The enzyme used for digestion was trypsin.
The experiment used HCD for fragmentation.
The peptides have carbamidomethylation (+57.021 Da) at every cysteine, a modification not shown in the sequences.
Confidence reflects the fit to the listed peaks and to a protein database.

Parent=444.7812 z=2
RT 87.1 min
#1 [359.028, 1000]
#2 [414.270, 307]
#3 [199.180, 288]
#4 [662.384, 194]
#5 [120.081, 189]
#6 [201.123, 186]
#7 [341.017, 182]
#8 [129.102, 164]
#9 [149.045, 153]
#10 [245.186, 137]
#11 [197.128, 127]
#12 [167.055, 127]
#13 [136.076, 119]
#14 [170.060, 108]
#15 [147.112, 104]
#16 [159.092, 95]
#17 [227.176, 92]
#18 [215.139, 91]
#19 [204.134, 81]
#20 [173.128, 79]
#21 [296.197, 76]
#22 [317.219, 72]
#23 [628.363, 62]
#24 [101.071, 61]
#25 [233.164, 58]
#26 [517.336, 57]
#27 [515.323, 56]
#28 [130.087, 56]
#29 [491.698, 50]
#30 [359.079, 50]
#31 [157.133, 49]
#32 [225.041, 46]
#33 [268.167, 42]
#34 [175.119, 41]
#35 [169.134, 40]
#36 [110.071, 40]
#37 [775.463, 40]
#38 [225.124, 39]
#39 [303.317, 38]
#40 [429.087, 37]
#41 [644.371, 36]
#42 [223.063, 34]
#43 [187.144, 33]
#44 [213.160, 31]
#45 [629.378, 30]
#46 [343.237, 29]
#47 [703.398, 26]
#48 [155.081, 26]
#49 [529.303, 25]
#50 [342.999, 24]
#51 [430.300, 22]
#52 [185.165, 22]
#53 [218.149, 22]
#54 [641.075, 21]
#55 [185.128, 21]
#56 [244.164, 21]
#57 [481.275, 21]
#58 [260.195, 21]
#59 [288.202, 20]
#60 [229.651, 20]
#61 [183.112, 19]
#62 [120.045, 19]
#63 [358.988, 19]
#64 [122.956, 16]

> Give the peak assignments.
Imm-F at 120.081, y1-H2O at 129.102, y1-NH3 at 130.087, y1 at 147.112, a2 at 199.180, b2 at 227.176, y2 at 260.195, internal-PGL at 268.167, y3 at 317.219, y4 at 414.270, y5 at 515.323, b6 at 629.378, y6-H2O at 644.371, y6 at 662.384, y7 at 775.463

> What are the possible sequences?
LLFTPGLK 99%

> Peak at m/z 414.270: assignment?
m/z 414.270: y4, the last 4 residues (PGLK), charge 1+.